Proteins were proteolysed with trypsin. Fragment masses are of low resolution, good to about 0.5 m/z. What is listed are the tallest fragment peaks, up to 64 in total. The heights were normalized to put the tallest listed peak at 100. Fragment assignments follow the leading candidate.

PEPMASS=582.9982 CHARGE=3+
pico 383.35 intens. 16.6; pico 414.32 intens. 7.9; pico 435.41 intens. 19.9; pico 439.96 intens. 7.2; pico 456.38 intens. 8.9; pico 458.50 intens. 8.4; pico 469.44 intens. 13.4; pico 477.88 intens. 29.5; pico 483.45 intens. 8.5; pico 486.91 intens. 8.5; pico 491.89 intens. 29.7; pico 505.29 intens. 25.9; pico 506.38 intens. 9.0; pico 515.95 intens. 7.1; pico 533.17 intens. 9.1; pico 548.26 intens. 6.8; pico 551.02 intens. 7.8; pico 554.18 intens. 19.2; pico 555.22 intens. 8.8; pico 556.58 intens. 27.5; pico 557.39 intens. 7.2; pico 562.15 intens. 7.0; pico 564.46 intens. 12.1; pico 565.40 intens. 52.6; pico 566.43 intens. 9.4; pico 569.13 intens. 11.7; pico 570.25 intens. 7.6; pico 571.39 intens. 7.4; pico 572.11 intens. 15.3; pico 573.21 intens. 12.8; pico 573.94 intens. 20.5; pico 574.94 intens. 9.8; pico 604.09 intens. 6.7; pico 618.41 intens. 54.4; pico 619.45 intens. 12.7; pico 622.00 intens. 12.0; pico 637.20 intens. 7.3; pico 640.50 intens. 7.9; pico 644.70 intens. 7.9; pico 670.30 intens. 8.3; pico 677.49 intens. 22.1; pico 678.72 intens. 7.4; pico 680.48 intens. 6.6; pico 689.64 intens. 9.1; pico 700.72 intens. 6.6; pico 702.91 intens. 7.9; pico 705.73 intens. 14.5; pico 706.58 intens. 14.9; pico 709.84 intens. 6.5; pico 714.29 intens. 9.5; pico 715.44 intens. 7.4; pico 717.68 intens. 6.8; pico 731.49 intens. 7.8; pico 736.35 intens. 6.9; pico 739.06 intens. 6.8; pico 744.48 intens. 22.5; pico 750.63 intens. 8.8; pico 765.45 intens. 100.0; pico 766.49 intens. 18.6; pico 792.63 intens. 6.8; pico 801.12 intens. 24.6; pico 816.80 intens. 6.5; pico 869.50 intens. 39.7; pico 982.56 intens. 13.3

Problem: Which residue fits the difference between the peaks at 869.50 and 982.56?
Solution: Peak-to-peak difference 113.06; matches leucine or isoleucine (L/I), residue mass 113.08.

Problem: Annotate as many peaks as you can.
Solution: y6 = 765.45, y5 = 618.41, b10^2 = 565.40, b8 = 869.50, b9^2 = 491.89, y4 = 505.29, b14^2 or y14-18^2 = 801.12, b13^2 or y13-18^2 = 744.48, b8^2 = 435.41, y6 isotope = 766.49, y6^2 = 383.35, b9 = 982.56, y5 isotope = 619.45, b11^2 = 622.00, y4 isotope = 506.38, b4 = 456.38, b6 = 640.50, y7^2 = 439.96

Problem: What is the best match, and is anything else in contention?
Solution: KLDVLANDLFINMLK (confidence 0.99)

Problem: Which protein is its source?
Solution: Fructose-1,6-bisphosphatase isozyme 2 (CGI_10006343, K1QSB0), residues 74 to 88; the same sequence is also encoded elsewhere (other genes: 3).